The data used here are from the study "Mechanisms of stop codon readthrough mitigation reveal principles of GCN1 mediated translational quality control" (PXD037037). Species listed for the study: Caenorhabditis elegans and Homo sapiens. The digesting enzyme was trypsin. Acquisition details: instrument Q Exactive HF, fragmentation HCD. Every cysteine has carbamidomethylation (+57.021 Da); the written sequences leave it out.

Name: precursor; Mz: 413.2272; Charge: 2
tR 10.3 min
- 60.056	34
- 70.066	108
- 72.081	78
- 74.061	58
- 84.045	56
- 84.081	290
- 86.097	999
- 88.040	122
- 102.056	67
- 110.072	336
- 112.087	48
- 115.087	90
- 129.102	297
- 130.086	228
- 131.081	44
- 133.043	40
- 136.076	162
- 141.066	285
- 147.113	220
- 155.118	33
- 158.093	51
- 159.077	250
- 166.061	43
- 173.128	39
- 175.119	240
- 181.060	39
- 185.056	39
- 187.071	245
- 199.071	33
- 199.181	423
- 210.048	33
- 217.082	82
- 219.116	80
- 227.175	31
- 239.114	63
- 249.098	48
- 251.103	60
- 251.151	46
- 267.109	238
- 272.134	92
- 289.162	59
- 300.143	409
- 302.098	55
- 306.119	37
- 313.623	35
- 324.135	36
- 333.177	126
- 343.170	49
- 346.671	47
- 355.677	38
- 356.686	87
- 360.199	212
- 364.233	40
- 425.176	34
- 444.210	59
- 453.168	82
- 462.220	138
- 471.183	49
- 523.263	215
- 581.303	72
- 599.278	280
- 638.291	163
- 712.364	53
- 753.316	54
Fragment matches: 147.113 y1 | 333.177 y3 | 462.220 y4 | 599.278 y5 | 300.143 y5(2+) | 712.364 y6 | 356.686 y6(2+) | 227.175 b2 | 364.233 b3 | 129.102 y1-H2O | 130.086 y1-NH3 | 444.210 y4-H2O | 199.181 a2 | 159.077 int. EG-CO | 187.071 int. EG | 239.114 int. HE-CO | 249.098 int. HE-H2O | 251.151 int. IH | 267.109 int. HE | 84.045 immonium E-H2O | 84.081 immonium K-NH3 | 86.097 immonium L/I | 102.056 immonium E | 110.072 immonium H
Call: LIHEGEK [99%]
Molecular formula: C36H60N10O12
Calculated monoisotopic mass: 824.4392 Da
Error: +0.8 ppm
Share of listed intensity explained: 61%
Bonds covered: 5 of 6
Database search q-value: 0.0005
Organism: Caenorhabditis elegans
Precursor neutral mass: 824.440 Da
Stretches of unproven order: G5-E6